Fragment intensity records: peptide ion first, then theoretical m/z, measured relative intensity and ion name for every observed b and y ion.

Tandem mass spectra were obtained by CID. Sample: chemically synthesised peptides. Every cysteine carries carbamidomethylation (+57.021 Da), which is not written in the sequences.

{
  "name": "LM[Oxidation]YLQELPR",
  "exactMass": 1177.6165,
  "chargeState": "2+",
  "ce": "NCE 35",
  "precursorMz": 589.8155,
  "ms2": [[918.5043, 999, "y7"], [642.3569, 440, "y5"], [272.1717, 380, "y2"], [907.4594, 300, "b7"], [755.4410, 290, "y6"], [261.1267, 230, "b2"], [514.2984, 230, "y4"], [424.1901, 210, "b3"], [385.2558, 190, "y3"], [533.2735, 160, "y8^2"], [537.2741, 140, "b4"], [794.3753, 110, "b6"], [665.3327, 90, "b5"], [459.7558, 20, "y7^2"], [1004.5121, 20, "b8"], [175.1190, 10, "y1"], [1065.5398, 10, "y8"]]
}

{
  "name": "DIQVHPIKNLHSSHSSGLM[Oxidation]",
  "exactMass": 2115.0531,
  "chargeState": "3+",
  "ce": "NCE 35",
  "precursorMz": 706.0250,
  "ms2": [[976.0109, 999, "b18^2"], [762.3854, 370, "y14^2"], [830.9149, 320, "y15^2"], [919.4688, 220, "b17^2"], [648.3646, 190, "b11^2"], [821.3458, 170, "y8"], [593.3042, 160, "b5"], [880.4490, 160, "y16^2"], [357.1768, 120, "b3"], [847.4421, 110, "b15^2"], [803.4410, 100, "b7"], [958.4047, 80, "y9"], [944.4783, 70, "y17^2"], [456.2453, 60, "b4"], [479.7060, 50, "y9^2"], [647.2817, 40, "y6"], [657.3170, 40, "y12^2"], [691.8806, 40, "b12^2"], [890.9581, 40, "b16^2"], [229.1183, 30, "b2"], [279.1373, 30, "y2"], [423.1908, 30, "y4"], [510.2228, 30, "y5"], [734.3138, 30, "y7"], [1158.6630, 30, "b10"], [336.1588, 20, "y3"], [536.2480, 20, "y10^2"], [579.8351, 20, "b10^2"], [690.3569, 20, "b6"], [735.3966, 20, "b13^2"], [931.5359, 20, "b8"], [466.2716, 10, "b8^2"]]
}

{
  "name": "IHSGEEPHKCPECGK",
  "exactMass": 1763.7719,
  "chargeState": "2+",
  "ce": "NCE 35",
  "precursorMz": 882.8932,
  "ms2": [[1112.4976, 999, "y9"], [750.2909, 809, "y6"], [1015.4448, 779, "y8"], [757.8218, 769, "y13^2"], [590.2603, 669, "y5"], [653.2889, 549, "b6"], [826.3512, 290, "y14^2"], [1514.6362, 280, "y13"], [809.8405, 230, "b14^2"], [364.1649, 170, "y3"], [1241.5402, 170, "y10"], [781.3298, 160, "b13^2"], [1401.6216, 150, "b12"], [524.2463, 130, "b5"], [1427.6042, 110, "y12"], [887.4006, 80, "b8"], [338.1823, 70, "b3"], [1175.5262, 70, "b10"], [636.7932, 60, "b11^2"], [251.1503, 40, "b2"], [714.3057, 40, "y12^2"], [1370.5828, 40, "y11"], [493.2075, 20, "y4"], [588.2667, 20, "b10^2"], [1561.6522, 20, "b13"], [395.2037, 10, "b4"], [439.6966, 10, "y7^2"]]
}

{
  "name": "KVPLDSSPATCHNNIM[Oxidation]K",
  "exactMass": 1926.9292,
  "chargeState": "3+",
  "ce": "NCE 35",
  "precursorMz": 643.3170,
  "ms2": [[850.8902, 999, "y15^2"], [900.4244, 130, "y16^2"], [601.2762, 120, "y10^2"], [891.4191, 60, "b16^2"], [688.3083, 40, "y12^2"], [745.8218, 40, "y13^2"], [228.1707, 30, "b2"], [553.3344, 20, "b5"], [635.3181, 20, "y5"], [802.3638, 20, "y14^2"]]
}

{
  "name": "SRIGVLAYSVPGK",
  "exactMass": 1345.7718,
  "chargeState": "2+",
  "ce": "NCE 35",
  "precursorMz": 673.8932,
  "ms2": [[1046.5994, 999, "b10"], [301.1870, 500, "y3"], [947.5309, 70, "b9"], [860.4988, 60, "b8"], [697.4355, 50, "b7"], [204.1343, 30, "y2"], [487.2875, 30, "y5"], [626.3984, 30, "b6"], [650.3508, 30, "y6"], [400.2554, 20, "y4"], [513.3143, 20, "b5"], [721.3879, 20, "y7"], [834.4720, 20, "y8"], [1103.6459, 20, "y11"], [1200.6736, 20, "b12"]]
}

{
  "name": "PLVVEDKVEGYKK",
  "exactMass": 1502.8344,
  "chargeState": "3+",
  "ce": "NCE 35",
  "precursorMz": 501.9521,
  "ms2": [[647.3561, 999, "y11^2"], [679.3718, 460, "b12^2"], [703.8981, 427, "y12^2"], [597.8219, 326, "y10^2"], [211.1441, 247, "b2"], [483.7664, 236, "y8^2"], [426.2529, 180, "y7^2"], [310.2125, 123, "b3"], [624.3351, 123, "y5"], [653.3505, 112, "b6"], [723.4036, 112, "y6"], [615.3243, 101, "b11^2"], [538.3235, 79, "b5"], [548.2877, 67, "y9^2"], [362.2054, 56, "y6^2"], [409.2809, 56, "b4"], [781.4454, 56, "b7"], [440.7606, 34, "b8^2"], [495.2926, 34, "y4"], [851.4985, 34, "y7"], [147.1128, 22, "y1"], [391.2263, 22, "b7^2"], [1229.6412, 22, "b11"], [275.2078, 11, "y2"], [312.6712, 11, "y5^2"], [438.2711, 11, "y3"], [966.5255, 11, "y8"], [1095.5681, 11, "y9"]]
}

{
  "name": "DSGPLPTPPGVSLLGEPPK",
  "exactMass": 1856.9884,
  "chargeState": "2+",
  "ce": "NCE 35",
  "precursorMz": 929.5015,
  "ms2": [[1190.6780, 999, "y12"], [1388.7784, 849, "y14"], [694.8928, 370, "y14^2"], [668.3250, 350, "b7"], [341.2183, 290, "y3"], [1517.7845, 290, "b16"], [828.4720, 270, "y17^2"], [470.2245, 260, "b5"], [595.8426, 260, "y12^2"], [840.4825, 110, "y8"], [640.3665, 80, "y6"], [799.9612, 80, "y16^2"], [1291.7256, 80, "y13"], [527.2824, 60, "y5"], [1018.5204, 50, "b11"], [1093.6252, 50, "y11"], [1331.7206, 50, "b14"], [567.2773, 30, "b6"], [753.4505, 30, "y7"], [1501.8624, 30, "y15"], [357.1405, 20, "b4"], [765.3777, 20, "b8"], [996.5724, 20, "y10"], [1105.5524, 20, "b12"], [1218.6365, 20, "b13"], [919.4520, 10, "b10"]]
}

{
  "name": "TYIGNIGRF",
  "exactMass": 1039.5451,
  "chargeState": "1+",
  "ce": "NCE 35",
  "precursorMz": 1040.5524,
  "ms2": [[875.4734, 999, "b8"], [662.3508, 220, "b6"], [939.5047, 200, "y8"], [663.3573, 180, "y6"], [549.2667, 110, "b5"], [776.4413, 90, "y7"], [379.2088, 70, "y3"], [492.2929, 70, "y4"], [606.3358, 70, "y5"], [378.2024, 30, "b3"], [719.3723, 30, "b7"], [435.2238, 20, "b4"]]
}

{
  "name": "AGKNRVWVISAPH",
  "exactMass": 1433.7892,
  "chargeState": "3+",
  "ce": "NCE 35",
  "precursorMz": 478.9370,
  "ms2": [[456.2641, 999, "b8^2"], [524.2827, 759, "y5"], [406.7299, 500, "b7^2"], [411.1987, 500, "y4"], [253.1295, 470, "y2"], [591.8408, 420, "b11^2"], [623.3511, 350, "y6"], [589.8251, 340, "y10^2"], [640.3671, 330, "b12^2"], [512.8062, 310, "b9^2"], [626.3733, 170, "b6"], [156.0768, 160, "y1"], [556.3222, 160, "b10^2"], [313.6903, 140, "b6^2"], [653.8726, 120, "y11^2"], [532.8036, 110, "y9^2"], [911.5210, 110, "b8"], [262.6450, 80, "y5^2"], [682.3833, 80, "y12^2"], [809.4304, 80, "y7"], [812.4526, 80, "b7"], [264.1561, 70, "b5^2"], [324.1666, 60, "y3"], [371.2037, 60, "b4"], [405.2189, 50, "y7^2"], [527.3049, 50, "b5"], [186.1055, 30, "b4^2"], [312.1792, 30, "y6^2"], [454.7531, 20, "y8^2"], [257.1608, 10, "b3"], [908.4988, 10, "y8"], [1024.6051, 10, "b9"], [1182.6742, 10, "b11"]]
}

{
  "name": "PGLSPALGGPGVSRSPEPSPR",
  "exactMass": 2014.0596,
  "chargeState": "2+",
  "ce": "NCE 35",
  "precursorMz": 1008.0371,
  "ms2": [[1559.8176, 999, "b17"], [456.2565, 709, "y4"], [769.3839, 160, "y7"], [830.9419, 150, "y17^2"], [682.3519, 120, "y6"], [1246.6902, 120, "b14"], [874.4579, 70, "y18^2"], [1333.7223, 70, "b15"], [959.5107, 60, "y20^2"], [1265.6597, 50, "y12"], [690.3549, 40, "y14^2"], [355.1976, 30, "b4"], [636.3715, 30, "b7"], [746.8970, 30, "y15^2"], [780.4125, 30, "b17^2"], [828.9388, 30, "b18^2"], [925.4850, 30, "y8"], [930.9999, 30, "y19^2"], [1322.6812, 30, "y13"], [1379.7026, 30, "y14"], [523.2875, 20, "b6"], [585.2991, 20, "y5"], [633.3335, 20, "y12^2"], [661.8442, 20, "y13^2"], [667.3647, 20, "b15^2"], [693.3930, 20, "b8"], [750.4145, 20, "b9"], [872.4548, 20, "b19^2"], [1430.7750, 20, "b16"], [1743.9025, 20, "b19"], [1840.9552, 20, "b20"], [782.4155, 10, "y16^2"], [920.9813, 10, "b20^2"], [1090.5891, 10, "b13"], [1168.6069, 10, "y11"]]
}

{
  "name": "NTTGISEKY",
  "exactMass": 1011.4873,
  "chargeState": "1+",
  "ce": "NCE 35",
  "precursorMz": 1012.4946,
  "ms2": [[831.4207, 999, "b8"], [526.2507, 859, "y4"], [797.4039, 789, "y7"], [696.3563, 609, "y6"], [703.3257, 430, "b7"], [898.4517, 330, "y8"], [487.2511, 300, "b5"], [639.3348, 240, "y5"], [310.1761, 230, "y2"], [574.2831, 150, "b6"], [374.1670, 120, "b4"], [439.2187, 90, "y3"], [317.1456, 20, "b3"]]
}

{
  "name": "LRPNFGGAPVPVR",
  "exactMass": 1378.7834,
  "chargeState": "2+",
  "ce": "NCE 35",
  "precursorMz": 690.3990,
  "ms2": [[1110.6055, 999, "y11"], [1009.5578, 440, "b10"], [1205.6790, 250, "b12"], [567.3613, 220, "y5"], [752.4413, 200, "y8"], [555.8063, 190, "y11^2"], [270.1924, 160, "b2"], [899.5098, 160, "y9"], [371.2401, 130, "y3"], [813.4366, 110, "b8"], [633.8569, 60, "y12^2"], [1013.5527, 50, "y10"], [455.7483, 40, "b9^2"], [628.3566, 40, "b5"], [638.3984, 40, "y6"], [695.4199, 40, "y7"], [481.2881, 30, "b4"], [505.2825, 30, "b10^2"], [742.3995, 30, "b7"], [470.3085, 20, "y4"], [553.8089, 20, "b11^2"], [603.3431, 20, "b12^2"], [407.2219, 10, "b8^2"], [910.4894, 10, "b9"]]
}

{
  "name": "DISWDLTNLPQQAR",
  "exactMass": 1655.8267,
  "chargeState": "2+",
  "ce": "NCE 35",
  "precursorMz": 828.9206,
  "ms2": [[599.3260, 999, "y5"], [1058.5153, 490, "b9"], [712.4100, 190, "y6"], [927.5007, 190, "y8"], [1040.5847, 150, "y9"], [714.8651, 90, "y12^2"], [1155.6117, 80, "y10"], [730.3406, 50, "b6"], [945.4312, 50, "b8"], [1482.7223, 40, "b13"], [671.3491, 30, "y11^2"], [1411.6852, 30, "b12"], [374.2146, 20, "y3"], [502.2296, 20, "b4"], [617.2566, 20, "b5"], [1283.6266, 10, "b11"]]
}